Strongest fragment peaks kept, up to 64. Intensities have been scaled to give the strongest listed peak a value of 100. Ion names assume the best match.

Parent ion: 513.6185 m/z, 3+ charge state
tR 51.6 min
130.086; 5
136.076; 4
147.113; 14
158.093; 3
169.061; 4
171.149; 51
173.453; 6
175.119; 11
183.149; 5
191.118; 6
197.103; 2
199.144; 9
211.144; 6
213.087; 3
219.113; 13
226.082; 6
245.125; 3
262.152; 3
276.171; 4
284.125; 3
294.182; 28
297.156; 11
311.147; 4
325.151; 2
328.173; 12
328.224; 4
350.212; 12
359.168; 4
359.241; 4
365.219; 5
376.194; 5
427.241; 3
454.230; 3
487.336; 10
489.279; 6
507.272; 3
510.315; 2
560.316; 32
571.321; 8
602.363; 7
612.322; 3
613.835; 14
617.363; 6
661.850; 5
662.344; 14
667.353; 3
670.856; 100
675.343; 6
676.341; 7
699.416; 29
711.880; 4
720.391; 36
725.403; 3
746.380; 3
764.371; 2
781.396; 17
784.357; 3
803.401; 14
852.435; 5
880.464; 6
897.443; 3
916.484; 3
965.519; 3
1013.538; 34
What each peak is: y(1)-17 158.093 | a(2) 171.149 | y(1) 175.119 | int. PI-28 183.149 | b(2) 199.144 | int. PI 211.144 | y(2)-17 245.125 | y(2) 262.152 | int. NGR 328.173 | y(3)-17 359.168 | y(3) 376.194 | int. VNGR 427.241 | int. PIGAD 454.230 | y(4) 489.279 | y(10)^2 507.272 | y(5) 560.316 | y(12)^2 613.835 | y(13)-18^2 661.850 | y(13)-17^2 662.344 | y(13)^2 670.856 | y(6) 675.343 | y(14)-17^2 711.880 | y(14)^2 720.391 | y(7) 746.380 | y(8) 803.401 | y(9) 916.484 | y(10) 1013.538
Best candidate: VVNGRPIGADALNSR (confidence 99%)
Mods: none
Formula: C64H111N23O21
Theoretical neutral mass: 1537.8325 Da
Matched intensity: 60%
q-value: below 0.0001
Source protein: Oxidoreductase, 2-nitropropane dioxygenase family protein (HMPREF0397_0307, D5RAS2)
Location: 62-76
Observed mass: 1537.834 Da

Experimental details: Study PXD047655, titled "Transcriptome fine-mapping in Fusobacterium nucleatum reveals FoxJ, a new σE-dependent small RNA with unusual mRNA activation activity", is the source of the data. Organism: Fusobacterium nucleatum subsp. nucleatum ATCC 23726. Sample conditions: strain: ATCC 23726; material: cells; genome: NZ_CP028109.1. Peptides were generated by digestion with trypsin. Fragment spectra were generated by HCD and measured on Orbitrap Fusion.